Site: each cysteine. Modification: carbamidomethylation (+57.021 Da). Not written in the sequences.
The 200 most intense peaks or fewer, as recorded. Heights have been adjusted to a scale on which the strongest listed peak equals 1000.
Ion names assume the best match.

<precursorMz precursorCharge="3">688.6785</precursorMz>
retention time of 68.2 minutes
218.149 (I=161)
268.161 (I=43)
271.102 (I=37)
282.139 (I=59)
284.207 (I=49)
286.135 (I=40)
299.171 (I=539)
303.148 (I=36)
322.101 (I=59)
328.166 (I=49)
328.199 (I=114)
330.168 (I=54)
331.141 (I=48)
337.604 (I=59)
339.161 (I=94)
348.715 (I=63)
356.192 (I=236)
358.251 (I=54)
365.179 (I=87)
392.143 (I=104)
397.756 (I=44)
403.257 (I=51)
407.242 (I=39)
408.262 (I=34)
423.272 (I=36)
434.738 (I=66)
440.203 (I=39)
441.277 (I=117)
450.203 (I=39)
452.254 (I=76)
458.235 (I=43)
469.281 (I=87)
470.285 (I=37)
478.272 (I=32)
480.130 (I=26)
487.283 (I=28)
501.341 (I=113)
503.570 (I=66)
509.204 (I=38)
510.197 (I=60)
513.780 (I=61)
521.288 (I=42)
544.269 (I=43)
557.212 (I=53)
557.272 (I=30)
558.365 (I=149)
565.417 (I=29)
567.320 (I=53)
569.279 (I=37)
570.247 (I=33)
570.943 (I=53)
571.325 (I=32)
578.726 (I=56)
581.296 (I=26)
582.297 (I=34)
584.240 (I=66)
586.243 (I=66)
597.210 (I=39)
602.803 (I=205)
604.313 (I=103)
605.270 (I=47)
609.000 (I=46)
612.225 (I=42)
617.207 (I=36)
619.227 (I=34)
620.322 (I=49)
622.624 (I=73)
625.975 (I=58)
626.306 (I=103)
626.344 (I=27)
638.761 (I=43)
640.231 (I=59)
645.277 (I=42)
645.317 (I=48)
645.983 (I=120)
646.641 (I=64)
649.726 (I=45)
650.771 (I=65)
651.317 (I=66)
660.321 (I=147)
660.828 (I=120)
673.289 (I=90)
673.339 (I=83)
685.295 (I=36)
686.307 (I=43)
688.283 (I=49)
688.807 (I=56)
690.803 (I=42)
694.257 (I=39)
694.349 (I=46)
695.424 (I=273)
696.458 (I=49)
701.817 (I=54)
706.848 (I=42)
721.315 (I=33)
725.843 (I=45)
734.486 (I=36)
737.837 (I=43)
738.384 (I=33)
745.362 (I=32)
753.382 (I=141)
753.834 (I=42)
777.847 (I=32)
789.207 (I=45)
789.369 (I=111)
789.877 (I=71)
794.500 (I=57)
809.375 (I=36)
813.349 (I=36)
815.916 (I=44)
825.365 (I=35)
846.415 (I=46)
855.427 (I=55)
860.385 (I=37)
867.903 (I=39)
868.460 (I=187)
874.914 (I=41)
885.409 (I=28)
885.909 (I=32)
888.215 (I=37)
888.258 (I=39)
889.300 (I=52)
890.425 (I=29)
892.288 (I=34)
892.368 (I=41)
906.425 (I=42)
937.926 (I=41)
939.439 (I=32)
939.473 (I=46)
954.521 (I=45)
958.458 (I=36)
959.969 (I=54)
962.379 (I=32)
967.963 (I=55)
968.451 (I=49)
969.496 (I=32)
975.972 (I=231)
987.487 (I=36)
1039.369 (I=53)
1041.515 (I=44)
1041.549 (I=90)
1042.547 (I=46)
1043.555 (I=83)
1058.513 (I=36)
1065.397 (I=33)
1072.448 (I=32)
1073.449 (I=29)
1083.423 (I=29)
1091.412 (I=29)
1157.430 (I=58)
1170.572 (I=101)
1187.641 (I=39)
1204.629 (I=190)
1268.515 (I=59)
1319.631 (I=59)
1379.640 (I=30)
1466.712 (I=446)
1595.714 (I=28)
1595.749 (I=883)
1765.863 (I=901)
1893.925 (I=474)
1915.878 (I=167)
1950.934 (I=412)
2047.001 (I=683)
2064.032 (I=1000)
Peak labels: 218.149 y2, 299.171 b3, 328.199 a4, 339.161 b4-NH3, 356.192 b4, 392.143 int(EFD), 397.756 y8++, 407.242 int(HGVL), 452.254 b5-NH3, 469.281 b5, 470.285 b5 13C, 501.341 y5, 521.288 y10++, 558.365 y6, 581.296 b6-NH3, 602.803 y11++, 651.317 y12-H2O++, 660.321 y12++, 660.828 y12++ 13C, 695.424 y7, 753.834 b13++, 789.369 y14-H2O++, 789.877 y14-H2O++ 13C, 794.500 y8, 846.415 y15-NH3++, 874.914 y16-NH3++, 954.521 y9, 975.972 y18++, 1041.549 y10, 1042.547 y10 13C, 1204.629 y11, 1319.631 y12, 1466.712 y13, 1595.749 y14, 1765.863 y16, 1893.925 y17, 1950.934 y18, 2064.032 precursor
Likeliest peptide: IGQGIEFDYSCVHGVLAAK
Probability: 0.99
Modified residues: only the fixed ones; Monoisotopic mass: 2063.0146 Da; Intensity explained: 53%; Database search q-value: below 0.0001; Order taken from the database: V15-A17, A18-K19

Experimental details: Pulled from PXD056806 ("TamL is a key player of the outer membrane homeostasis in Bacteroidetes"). Organism: Flavobacterium johnsoniae. Experimental condition: medium: CYE medium. Digested with trypsin. Spectra from timsTOF Pro.